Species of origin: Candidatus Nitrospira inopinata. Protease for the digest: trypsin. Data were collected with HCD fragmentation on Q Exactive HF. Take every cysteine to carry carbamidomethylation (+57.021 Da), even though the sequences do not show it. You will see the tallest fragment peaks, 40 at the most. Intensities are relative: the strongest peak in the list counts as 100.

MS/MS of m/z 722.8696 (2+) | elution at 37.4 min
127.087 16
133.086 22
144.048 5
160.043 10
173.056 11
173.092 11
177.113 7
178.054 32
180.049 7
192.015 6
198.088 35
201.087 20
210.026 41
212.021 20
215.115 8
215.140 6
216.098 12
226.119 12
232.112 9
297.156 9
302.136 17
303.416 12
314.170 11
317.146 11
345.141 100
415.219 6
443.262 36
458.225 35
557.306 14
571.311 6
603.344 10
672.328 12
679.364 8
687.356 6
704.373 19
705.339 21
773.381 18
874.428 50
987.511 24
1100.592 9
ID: (carb)-TAELITTDNPQAK [90%]
Mods: carbamylation on the N-terminus; Elemental formula: C60H101N17O24; Monoisotopic mass: 1443.7205 Da; Explained intensity: 60%; Cleavages seen: 8 of 12; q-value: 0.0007; Organism: Candidatus Nitrospira; Measured neutral mass: 1443.725 Da
Labelled peaks: 443.262: y4; 557.306: y5; 672.328: y6; 773.381: y7; 874.428: y8; 987.511: y9; 1100.592: y10; 216.098: b2; 345.141: b3; 458.225: b4; 571.311: b5; 198.088: b2-18; 317.146: a3; 173.092: AE-28 internal; 201.087: AE internal; 215.140: IT internal; 226.119: PQ internal; 297.156: PQA internal; 314.170: AEL internal